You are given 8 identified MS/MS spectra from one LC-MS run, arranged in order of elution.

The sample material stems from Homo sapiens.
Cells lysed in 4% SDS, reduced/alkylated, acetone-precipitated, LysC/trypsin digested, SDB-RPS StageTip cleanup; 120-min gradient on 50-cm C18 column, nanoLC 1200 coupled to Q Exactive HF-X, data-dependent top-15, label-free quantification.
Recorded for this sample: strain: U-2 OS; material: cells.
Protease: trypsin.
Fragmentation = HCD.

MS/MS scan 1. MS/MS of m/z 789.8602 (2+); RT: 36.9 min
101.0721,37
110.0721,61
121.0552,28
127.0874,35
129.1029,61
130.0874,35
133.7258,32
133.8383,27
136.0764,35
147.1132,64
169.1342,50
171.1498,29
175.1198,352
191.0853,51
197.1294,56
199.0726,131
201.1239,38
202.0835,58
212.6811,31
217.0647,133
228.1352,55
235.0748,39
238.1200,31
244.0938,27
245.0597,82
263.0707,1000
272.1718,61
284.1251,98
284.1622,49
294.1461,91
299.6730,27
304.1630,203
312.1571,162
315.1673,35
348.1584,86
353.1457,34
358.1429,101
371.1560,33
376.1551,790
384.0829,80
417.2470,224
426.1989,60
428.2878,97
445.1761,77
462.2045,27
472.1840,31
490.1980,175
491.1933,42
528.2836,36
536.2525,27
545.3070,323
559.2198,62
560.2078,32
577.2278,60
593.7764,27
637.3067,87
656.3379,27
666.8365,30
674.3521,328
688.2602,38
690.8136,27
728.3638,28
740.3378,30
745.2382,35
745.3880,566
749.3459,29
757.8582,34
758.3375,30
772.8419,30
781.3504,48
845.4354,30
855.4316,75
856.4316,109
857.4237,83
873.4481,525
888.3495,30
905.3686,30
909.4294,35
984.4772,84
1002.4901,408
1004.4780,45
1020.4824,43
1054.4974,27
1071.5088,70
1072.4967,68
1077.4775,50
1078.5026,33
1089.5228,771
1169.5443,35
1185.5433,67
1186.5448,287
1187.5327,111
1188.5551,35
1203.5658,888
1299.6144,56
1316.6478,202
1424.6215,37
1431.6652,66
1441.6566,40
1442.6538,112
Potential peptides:
1. M(ox)DLNSEQAEQLER, 99%
Theoretical neutral mass: 1577.6992 Da
Mass error: +4.2 ppm
Intensity explained: 76%
Order not fixed by the main ion series: none
Explained peaks:
101.0721	immonium Q
175.1198	y1
199.0726	b2-CH4SO
202.0835	internal-NS
228.1352	internal-LN
235.0748	a2
245.0597	b2-H2O
263.0707	b2
304.1630	y2
312.1571	b3-CH4SO
315.1673	internal-LNS
348.1584	a3
358.1429	b3-H2O
376.1551	b3
417.2470	y3
426.1989	b4-CH4SO
462.2045	a4
472.1840	b4-H2O
490.1980	b4
528.2836	y4-NH3
545.3070	y4
559.2198	b5-H2O
560.2078	b5-NH3
577.2278	b5
593.7764	y10-NH3^2+
656.3379	y5-H2O
674.3521	y5
688.2602	b6-H2O
728.3638	y6-NH3
745.3880	y6
757.8582	precursor-CH4SO^2+
781.3504	precursor-NH3^2+
855.4316	y7-H2O
873.4481	y7
888.3495	b8-NH3
905.3686	b8
984.4772	y8-H2O
1002.4901	y8
1071.5088	y9-H2O
1072.4967	y9-NH3
1089.5228	y9
1186.5448	y10-NH3
1203.5658	y10
1299.6144	y11-NH3
1316.6478	y11
1431.6652	y12

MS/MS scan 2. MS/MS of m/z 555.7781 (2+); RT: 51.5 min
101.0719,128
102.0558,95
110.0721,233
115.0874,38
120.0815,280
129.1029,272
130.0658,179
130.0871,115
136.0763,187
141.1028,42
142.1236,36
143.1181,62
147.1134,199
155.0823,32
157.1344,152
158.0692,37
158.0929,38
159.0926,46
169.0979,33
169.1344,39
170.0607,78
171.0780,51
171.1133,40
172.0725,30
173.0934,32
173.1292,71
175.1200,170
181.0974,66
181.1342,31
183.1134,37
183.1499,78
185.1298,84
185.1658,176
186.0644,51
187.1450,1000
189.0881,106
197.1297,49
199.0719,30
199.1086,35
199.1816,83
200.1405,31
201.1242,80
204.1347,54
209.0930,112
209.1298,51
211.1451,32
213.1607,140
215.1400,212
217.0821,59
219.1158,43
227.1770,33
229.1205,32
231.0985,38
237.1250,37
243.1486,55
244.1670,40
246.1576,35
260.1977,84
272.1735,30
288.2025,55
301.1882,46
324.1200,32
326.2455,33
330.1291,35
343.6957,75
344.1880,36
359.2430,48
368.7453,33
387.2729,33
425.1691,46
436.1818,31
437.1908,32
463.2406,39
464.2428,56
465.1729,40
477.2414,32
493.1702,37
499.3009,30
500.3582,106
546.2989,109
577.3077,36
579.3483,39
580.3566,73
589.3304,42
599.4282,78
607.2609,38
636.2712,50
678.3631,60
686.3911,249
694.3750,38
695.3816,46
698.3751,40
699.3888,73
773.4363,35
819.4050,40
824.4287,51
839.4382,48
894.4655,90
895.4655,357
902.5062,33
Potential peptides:
1. (pyro)-QPDTPTELRA, 90%
Theoretical neutral mass: 1109.5353 Da
Mass error: +5.7 ppm
Intensity explained: 11%
Order not fixed by the main ion series: Q1-P2, T6-E7, R9-A10
Explained peaks:
101.0719	immonium Q
102.0558	immonium E
181.0974	a2
209.0930	b2
246.1576	y2
324.1200	b3
343.6957	y6^2+
359.2430	y3
425.1691	b4
589.3304	y5
686.3911	y6

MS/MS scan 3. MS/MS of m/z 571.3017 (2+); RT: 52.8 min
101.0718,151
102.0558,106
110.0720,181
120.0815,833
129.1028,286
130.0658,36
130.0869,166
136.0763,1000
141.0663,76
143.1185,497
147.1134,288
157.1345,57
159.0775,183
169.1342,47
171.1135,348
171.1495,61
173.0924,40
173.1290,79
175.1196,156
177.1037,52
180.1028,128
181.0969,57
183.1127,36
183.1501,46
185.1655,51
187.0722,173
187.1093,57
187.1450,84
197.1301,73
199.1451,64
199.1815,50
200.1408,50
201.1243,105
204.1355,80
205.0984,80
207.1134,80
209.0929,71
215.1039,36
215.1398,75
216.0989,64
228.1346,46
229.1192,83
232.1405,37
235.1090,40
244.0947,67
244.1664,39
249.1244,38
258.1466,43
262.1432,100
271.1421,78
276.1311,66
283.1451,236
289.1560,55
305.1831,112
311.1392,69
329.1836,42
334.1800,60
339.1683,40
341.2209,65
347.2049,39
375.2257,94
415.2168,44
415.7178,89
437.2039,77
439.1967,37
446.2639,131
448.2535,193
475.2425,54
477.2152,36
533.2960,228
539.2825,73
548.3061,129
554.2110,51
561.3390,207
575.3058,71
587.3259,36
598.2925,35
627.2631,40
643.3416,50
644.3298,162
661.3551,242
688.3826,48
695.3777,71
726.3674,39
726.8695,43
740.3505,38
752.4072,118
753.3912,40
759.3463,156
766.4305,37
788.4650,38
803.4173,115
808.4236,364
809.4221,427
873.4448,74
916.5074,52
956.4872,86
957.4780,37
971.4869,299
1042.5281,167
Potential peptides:
1. VAYFQSALDK, 99%
Theoretical neutral mass: 1140.5815 Da
Mass error: +6.4 ppm
Intensity explained: 55%
Order not fixed by the main ion series: none
Explained peaks:
101.0718	immonium Q
120.0815	immonium F
129.1028	y1-H2O
130.0869	y1-NH3
136.0763	immonium Y
141.0663	internal-SA-H2O
143.1185	a2
147.1134	y1
159.0775	internal-SA
171.1135	b2
201.1243	internal-LD-CO
207.1134	internal-AY-CO
216.0989	internal-QS
229.1192	internal-LD
235.1090	internal-AY
258.1466	y5-H2O^2+
262.1432	y2
283.1451	internal-YF-CO
311.1392	internal-YF
334.1800	b3
375.2257	y3
439.1967	internal-YFQ
446.2639	y4
533.2960	y5
643.3416	y6-H2O
644.3298	y6-NH3
661.3551	y6
808.4236	y7
971.4869	y8
1042.5281	y9

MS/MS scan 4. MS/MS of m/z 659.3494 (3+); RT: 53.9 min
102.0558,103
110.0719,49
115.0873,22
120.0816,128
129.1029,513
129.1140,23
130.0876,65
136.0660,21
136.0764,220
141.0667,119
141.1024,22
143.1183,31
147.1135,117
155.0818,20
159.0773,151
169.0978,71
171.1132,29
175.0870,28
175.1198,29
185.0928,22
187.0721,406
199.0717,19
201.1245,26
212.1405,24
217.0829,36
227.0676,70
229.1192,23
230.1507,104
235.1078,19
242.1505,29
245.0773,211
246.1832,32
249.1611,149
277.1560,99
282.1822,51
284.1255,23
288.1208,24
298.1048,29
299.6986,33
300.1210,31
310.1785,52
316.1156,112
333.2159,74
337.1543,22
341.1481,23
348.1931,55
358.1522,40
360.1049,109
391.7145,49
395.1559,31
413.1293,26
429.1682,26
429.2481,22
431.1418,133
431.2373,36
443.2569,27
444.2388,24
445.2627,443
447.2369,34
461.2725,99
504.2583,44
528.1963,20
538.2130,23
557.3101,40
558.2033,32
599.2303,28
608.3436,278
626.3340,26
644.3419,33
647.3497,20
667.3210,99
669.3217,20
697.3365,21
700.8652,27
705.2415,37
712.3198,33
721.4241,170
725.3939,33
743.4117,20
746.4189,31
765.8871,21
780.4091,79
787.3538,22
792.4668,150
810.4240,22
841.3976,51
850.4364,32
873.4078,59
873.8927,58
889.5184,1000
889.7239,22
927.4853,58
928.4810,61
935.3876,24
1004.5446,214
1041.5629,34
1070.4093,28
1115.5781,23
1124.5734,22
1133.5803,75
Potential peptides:
1. IYAVEASTM(ox)AQHAEVLVK, 90%
Theoretical neutral mass: 1975.0085 Da
Mass error: +9.1 ppm
Intensity explained: 20%
Order not fixed by the main ion series: I1-Y2, V4-E5, S7-L16
Explained peaks:
102.0558	immonium E
110.0719	immonium H
129.1029	y1-H2O
130.0876	y1-NH3
136.0764	immonium Y
147.1135	y1
246.1832	y2
249.1611	a2
277.1560	b2
348.1931	b3
429.2481	b4-H2O
647.3497	b6
700.8652	y13^2+
850.4364	y16^2+
1124.5734	y10-NH3
Further peaks fit a co-eluting peptide: ADEDPALFQSVK (2+), giving b2 187.0721, b3 316.1156, y3 333.2159, b4 431.1418, y4 461.2725, b5 528.1963, b6 599.2303, y5 608.3436, b7 712.3198, y6 721.4241, y7 792.4668, y8 889.5184, y9 1004.5446

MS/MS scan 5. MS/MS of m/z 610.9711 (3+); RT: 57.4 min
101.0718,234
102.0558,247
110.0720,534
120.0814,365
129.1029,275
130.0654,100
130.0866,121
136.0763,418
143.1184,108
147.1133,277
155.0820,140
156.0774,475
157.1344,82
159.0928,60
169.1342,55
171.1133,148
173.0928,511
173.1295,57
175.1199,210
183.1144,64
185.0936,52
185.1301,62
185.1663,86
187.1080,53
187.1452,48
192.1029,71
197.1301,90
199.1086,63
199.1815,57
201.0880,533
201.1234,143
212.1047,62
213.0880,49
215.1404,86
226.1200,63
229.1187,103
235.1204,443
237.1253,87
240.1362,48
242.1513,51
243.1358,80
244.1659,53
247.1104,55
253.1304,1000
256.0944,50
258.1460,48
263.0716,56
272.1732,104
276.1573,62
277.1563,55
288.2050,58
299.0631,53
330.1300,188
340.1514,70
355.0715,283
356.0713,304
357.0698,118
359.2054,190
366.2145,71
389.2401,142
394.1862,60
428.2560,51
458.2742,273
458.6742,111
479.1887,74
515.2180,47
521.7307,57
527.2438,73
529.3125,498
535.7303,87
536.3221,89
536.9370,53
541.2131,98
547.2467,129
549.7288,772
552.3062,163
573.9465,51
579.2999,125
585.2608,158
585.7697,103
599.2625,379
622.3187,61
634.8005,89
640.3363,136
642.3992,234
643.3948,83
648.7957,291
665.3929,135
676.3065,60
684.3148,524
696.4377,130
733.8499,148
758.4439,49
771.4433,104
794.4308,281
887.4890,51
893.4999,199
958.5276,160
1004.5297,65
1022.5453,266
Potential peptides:
1. TPQEAIM(ox)DGTEIAVSPR, 90%
Theoretical neutral mass: 1829.8829 Da
Mass error: +4.7 ppm
Intensity explained: 16%
Order not fixed by the main ion series: T1-P2, Q3-A5, M7-T10
Explained peaks:
101.0718	immonium Q
102.0558	immonium E
171.1133	a2
175.1199	y1
199.1086	b2
272.1732	y2
359.2054	y3
458.2742	y4
527.2438	b5
529.3125	y5
622.3187	b6-H2O
640.3363	b6
642.3992	y6
771.4433	y7

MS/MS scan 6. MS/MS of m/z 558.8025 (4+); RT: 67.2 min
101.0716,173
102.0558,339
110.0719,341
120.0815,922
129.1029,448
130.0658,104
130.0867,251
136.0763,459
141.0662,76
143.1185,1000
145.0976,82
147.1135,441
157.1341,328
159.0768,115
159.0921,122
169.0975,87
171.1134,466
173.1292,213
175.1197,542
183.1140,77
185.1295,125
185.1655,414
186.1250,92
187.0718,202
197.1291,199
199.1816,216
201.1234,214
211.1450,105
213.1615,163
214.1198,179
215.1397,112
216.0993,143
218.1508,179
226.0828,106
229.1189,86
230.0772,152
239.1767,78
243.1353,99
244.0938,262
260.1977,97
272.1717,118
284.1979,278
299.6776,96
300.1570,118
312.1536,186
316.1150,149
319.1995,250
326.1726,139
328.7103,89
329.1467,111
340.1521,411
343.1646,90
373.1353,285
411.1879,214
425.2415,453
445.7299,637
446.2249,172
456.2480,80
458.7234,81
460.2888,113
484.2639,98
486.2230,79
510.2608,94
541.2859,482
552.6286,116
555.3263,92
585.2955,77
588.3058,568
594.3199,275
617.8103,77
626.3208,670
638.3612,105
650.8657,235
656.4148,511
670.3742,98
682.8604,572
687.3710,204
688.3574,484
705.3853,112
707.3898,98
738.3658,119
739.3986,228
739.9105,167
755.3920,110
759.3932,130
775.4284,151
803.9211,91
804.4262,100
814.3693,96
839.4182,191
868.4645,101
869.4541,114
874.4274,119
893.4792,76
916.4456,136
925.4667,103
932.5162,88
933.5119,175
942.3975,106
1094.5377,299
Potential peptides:
1. GLLVNEEILGNQIHM(ox)HVTAK, 99%
Theoretical neutral mass: 2231.1732 Da
Mass error: +3.4 ppm
Intensity explained: 38%
Order not fixed by the main ion series: G1-L2, N5-E6, G10-I13, H14-M15, H16-V17
Explained peaks:
101.0716	immonium Q
102.0558	immonium E
110.0719	immonium H
129.1029	y1-H2O
130.0867	y1-NH3
143.1185	a2
147.1135	y1
171.1134	b2
201.1234	y2-NH3
218.1508	y2
284.1979	b3
319.1995	y3
343.1646	y6-NH3^2+
373.1353	internal-NEE
456.2480	internal-LVNE
486.2230	internal-NEEI
555.3263	y5
594.3199	y11-CH4SO^2+
617.8103	y11-NH3^2+
626.3208	y11^2+
638.3612	y6-CH4SO
650.8657	y12-CH4SO^2+
682.8604	y12^2+
738.3658	b7-NH3
739.3986	y13^2+
755.3920	b7
775.4284	y7-CH4SO
803.9211	y14^2+
804.4262	y14^2+ iso1
839.4182	y7
868.4645	b8
916.4456	y16-H2O^2+
925.4667	y16^2+

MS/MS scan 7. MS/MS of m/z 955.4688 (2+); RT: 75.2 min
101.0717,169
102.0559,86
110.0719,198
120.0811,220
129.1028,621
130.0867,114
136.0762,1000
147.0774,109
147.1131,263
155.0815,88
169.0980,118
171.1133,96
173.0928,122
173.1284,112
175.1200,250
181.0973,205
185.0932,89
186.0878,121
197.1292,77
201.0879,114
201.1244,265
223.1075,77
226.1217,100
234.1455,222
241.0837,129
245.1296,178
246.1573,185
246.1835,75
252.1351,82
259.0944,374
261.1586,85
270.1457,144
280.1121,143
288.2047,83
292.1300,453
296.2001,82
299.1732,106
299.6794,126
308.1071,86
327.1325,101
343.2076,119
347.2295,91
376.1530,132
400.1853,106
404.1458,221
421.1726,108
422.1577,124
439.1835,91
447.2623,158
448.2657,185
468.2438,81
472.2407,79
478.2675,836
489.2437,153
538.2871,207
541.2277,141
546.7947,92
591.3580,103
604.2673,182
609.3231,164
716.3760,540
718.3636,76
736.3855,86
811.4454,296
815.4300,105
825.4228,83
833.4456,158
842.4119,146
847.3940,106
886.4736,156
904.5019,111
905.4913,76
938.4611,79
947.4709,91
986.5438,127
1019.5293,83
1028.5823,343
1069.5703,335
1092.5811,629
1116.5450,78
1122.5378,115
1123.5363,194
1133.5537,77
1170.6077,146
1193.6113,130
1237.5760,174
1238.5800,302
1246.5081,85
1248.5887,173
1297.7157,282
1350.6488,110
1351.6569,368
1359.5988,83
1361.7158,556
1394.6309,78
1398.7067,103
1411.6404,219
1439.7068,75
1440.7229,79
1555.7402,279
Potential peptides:
1. LSLGQYDNDAGGQLPFSK, 99%
Theoretical neutral mass: 1908.9218 Da
Mass error: +0.7 ppm
Intensity explained: 30%
Order not fixed by the main ion series: L1-S2, L3-Q5, G11-Q13, P15-F16
Explained peaks:
101.0717	immonium Q
120.0811	immonium F
129.1028	y1-H2O
130.0867	y1-NH3
136.0762	immonium Y
147.1131	y1
173.1284	a2
186.0878	internal-AGG
201.1244	b2
234.1455	y2
296.2001	b3-H2O
299.1732	internal-LGQ
478.2675	y4
591.3580	y5
815.4300	y8-H2O
833.4456	y8
886.4736	y9-H2O
904.5019	y9
1019.5293	y10
1116.5450	y11-NH3
1133.5537	y11
1248.5887	y12
1394.6309	y13-NH3
1411.6404	y13

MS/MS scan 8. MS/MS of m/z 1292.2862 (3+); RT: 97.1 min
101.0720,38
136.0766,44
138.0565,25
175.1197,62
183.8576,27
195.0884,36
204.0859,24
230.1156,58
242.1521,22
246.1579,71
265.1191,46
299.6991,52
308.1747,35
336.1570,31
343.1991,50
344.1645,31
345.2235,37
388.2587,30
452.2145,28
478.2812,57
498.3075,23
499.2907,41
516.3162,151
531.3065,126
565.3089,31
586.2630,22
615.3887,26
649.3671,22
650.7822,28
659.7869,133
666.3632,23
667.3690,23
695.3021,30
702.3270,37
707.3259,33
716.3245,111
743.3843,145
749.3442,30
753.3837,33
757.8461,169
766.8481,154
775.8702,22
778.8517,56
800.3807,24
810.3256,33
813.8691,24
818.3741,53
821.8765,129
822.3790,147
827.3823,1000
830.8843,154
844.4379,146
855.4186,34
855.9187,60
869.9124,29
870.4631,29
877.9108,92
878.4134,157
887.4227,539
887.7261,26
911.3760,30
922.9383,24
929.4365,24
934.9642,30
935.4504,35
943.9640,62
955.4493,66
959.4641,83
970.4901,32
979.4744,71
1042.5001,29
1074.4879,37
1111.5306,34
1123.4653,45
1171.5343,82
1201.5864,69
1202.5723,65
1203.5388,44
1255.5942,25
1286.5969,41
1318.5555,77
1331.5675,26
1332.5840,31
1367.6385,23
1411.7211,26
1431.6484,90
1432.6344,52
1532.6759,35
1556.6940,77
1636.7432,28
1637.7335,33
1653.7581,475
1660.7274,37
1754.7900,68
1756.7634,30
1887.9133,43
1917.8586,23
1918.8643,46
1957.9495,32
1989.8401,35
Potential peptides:
1. HGIGLSTSSDSEM(ox)ITQLLAYTPPQEQDDTPDWVAR, 98%
Theoretical neutral mass: 3873.8003 Da
Mass error: +9.4 ppm
Intensity explained: 81%
Order not fixed by the main ion series: H1-G2, G4-L5, S9-D10, P23-Q24, E25-Q26, P30-D31
Explained peaks:
101.0720	immonium Q
136.0766	immonium Y
175.1197	y1
195.0884	b2
230.1156	internal-TQ
242.1521	internal-QL
246.1579	y2
265.1191	internal-YT
308.1747	b3
336.1570	internal-AYT
343.1991	internal-ITQ
345.2235	y3
452.2145	internal-PPQE
478.2812	b5
531.3065	y4
565.3089	b6
586.2630	b12^2+
650.7822	b13-H2O^2+
659.7869	b13^2+
666.3632	b7
695.3021	internal-PPQEQD
707.3259	b14-H2O^2+
716.3245	b14^2+
743.3843	y6
753.3837	b8
757.8461	b15-H2O^2+
766.8481	b15^2+
778.8517	y13^2+
818.3741	y14-H2O^2+
821.8765	b16-H2O^2+
822.3790	b16-NH3^2+
827.3823	y14^2+
830.8843	b16^2+
844.4379	y7
877.9108	y15^2+
878.4134	b17-H2O^2+
887.4227	b17^2+
934.9642	b18-H2O^2+
935.4504	b18-NH3^2+
943.9640	b18^2+
955.4493	b10
959.4641	y8
970.4901	b19-H2O^2+
979.4744	b19^2+
1042.5001	b11
1074.4879	y9
1111.5306	b21^2+
1171.5343	b12
1286.5969	precursor-NH3^3+
1318.5555	b13
1331.5675	y11
1367.6385	b14-CH4SO
1431.6484	b14
1532.6759	b15
1556.6940	y13
1636.7432	y14-NH3
1637.7335	y14-NH3 iso1
1653.7581	y14
1660.7274	b16
1754.7900	y15
1756.7634	b32-H2O^2+
1917.8586	y16
1918.8643	y16 iso1
1957.9495	b19